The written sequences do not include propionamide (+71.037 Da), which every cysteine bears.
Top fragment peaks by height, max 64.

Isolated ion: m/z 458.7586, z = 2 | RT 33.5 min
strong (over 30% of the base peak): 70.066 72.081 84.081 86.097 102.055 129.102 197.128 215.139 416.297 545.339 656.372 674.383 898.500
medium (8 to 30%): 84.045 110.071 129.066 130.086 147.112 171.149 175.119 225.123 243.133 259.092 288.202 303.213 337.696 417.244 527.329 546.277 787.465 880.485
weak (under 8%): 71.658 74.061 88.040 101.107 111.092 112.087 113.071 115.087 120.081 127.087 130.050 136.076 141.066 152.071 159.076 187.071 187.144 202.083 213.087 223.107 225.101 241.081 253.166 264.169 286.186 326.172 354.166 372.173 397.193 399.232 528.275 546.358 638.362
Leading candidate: ELEEIRK
Certainty: 0.90
Modified residues: none | Formula: C39H69N11O14 | Calculated monoisotopic mass: 915.5025 Da | Precursor error: +0.1 ppm | Explained intensity: 62% | Bonds covered: 6 of 6
Peaks accounted for: 215.139 -> a2, 86.097 -> Imm-L/I, 674.383 -> y5, 656.372 -> y5-H2O, 102.055 -> a1, 84.081 -> Imm-K-NH3, 129.102 -> y1-H2O, 416.297 -> y3, 545.339 -> y4, 225.123 -> b2-H2O, 303.213 -> y2, 84.045 -> Imm-E-H2O, 147.112 -> y1, 787.465 -> y6, 243.133 -> b2, 130.086 -> y1-NH3, 337.696 -> y5^2, 259.092 -> internal-EE, 527.329 -> y4-H2O, 354.166 -> b3-H2O, 399.232 -> internal-EIR, 264.169 -> y4-H2O^2, 241.081 -> internal-EE-H2O, 528.275 -> internal-EEIR, 101.107 -> Imm-K, 112.087 -> Imm-R-NH3, 286.186 -> y2-NH3, 372.173 -> b3

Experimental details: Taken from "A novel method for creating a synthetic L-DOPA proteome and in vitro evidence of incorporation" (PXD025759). The material is from Homo sapiens. The sample: strain: SH-SY5Y; material: cell lysate tryptic digest (pooled, untreated cells); treatment: tyrosinase conversion; dose: tyrosinase:peptide 1:1. Cleaved with trypsin. Acquisition was done on Q Exactive.